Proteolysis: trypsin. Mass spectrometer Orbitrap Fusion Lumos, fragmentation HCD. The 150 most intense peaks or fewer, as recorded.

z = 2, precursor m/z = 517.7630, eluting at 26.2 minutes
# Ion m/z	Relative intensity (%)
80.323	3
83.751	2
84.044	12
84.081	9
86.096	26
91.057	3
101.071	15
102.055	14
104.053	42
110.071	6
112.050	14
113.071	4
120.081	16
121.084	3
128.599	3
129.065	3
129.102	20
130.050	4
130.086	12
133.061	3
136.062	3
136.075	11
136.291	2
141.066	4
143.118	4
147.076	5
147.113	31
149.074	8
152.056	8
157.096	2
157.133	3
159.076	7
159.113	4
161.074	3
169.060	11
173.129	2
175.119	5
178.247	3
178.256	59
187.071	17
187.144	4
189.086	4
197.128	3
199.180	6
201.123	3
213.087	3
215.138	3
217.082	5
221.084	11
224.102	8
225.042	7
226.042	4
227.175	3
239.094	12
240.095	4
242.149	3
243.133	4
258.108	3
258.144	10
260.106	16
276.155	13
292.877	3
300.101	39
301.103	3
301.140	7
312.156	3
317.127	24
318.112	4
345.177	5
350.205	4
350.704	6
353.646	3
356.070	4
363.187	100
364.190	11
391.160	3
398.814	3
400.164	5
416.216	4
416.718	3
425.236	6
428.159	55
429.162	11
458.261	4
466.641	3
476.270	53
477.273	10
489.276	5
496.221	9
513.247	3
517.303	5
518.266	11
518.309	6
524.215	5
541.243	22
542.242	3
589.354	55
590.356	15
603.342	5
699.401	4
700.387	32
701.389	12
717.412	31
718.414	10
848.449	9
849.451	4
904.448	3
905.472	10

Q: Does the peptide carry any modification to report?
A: No, nothing to report.

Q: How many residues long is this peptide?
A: Peptide length = 9 residues.

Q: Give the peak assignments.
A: 147.113 [y1] | 276.155 [y2] | 363.187 [y3] | 476.270 [y4] | 589.354 [y5] | 717.412 [y6] | 848.449 [y7] | 905.472 [y8] | 187.071 [b2] | 318.112 [b3] | 129.102 [y1-H2O] | 130.086 [y1-NH3] | 258.144 [y2-H2O] | 345.177 [y3-H2O] | 458.261 [y4-H2O] | 699.401 [y6-H2O] | 700.387 [y6-NH3] | 350.205 [y6-H2O^2+] | 416.216 [y7-NH3^2+] | 169.060 [b2-H2O] | 300.101 [b3-H2O] | 428.159 [b4-H2O] | 541.243 [b5-H2O] | 102.055 [a1] | 159.076 [a2] | 173.129 [int. IS-CO] | 189.086 [int. SE-CO] | 199.180 [int. LI-CO] | 201.123 [int. IS] | 217.082 [int. SE] | 227.175 [int. LI] | 242.149 [int. QL] | 260.106 [int. MQ] | 317.127 [int. GMQ] | 84.044 [E-H2O immonium] | 84.081 [K-NH3 immonium] | 86.096 [L/I immonium] | 101.071 [Q immonium] | 104.053 [M immonium] | 301.103 [b3-H2O iso1] | 364.190 [y3 iso1] | 416.718 [y7-NH3^2+ iso1] | 429.162 [b4-H2O iso1] | 477.273 [y4 iso1] | 542.242 [b5-H2O iso1] | 590.356 [y5 iso1] | 701.389 [y6-NH3 iso1] | 718.414 [y6 iso1] | 849.451 [y7 iso1]

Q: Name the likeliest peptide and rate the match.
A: EGMQLISEK
Certainty: confident
Close rivals: none in contention